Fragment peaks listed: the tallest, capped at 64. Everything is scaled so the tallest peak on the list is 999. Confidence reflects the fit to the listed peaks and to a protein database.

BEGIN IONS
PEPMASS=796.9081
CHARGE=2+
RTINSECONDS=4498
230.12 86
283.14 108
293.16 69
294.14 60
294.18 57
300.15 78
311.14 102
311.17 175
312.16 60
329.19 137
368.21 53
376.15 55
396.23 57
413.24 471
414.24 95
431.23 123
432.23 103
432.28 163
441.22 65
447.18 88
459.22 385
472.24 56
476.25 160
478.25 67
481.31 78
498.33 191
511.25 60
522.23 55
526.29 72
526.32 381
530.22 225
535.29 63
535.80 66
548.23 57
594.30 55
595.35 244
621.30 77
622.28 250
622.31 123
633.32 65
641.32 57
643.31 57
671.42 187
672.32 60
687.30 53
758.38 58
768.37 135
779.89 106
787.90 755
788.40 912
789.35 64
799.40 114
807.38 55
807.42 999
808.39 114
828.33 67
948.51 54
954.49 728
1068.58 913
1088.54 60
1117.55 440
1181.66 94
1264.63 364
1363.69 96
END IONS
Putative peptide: QTVFYFPDYATIK
Certainty: uncertain
Close rivals: QTVFYFPDYATLK - uncertain
Measured neutral mass: 1591.802 Da
Marked peaks, assuming the first: 432.28 y4, 595.35 y5, 807.42 y7, 954.49 y8, 1117.55 y9, 1264.63 y10, 1363.69 y11, 230.12 b2, 329.19 b3, 476.25 b4, 311.17 b3-H2O, 312.16 b3-NH3, 459.22 b4-NH3, 621.30 b5-H2O, 622.28 b5-NH3, 768.37 b6-H2O, 787.90 prec-H2O 2+, 788.40 prec-NH3 2+, 283.14 int(FY-CO), 311.14 int(FY), 376.15 int(PDY)

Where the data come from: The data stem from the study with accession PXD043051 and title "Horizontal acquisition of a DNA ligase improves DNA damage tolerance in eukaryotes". The specimen is from Adineta vaga. Experimental condition: material: whole animal soluble protein extract. Proteins were digested with trypsin. The experiment used timsTOF Pro as its mass spectrometer.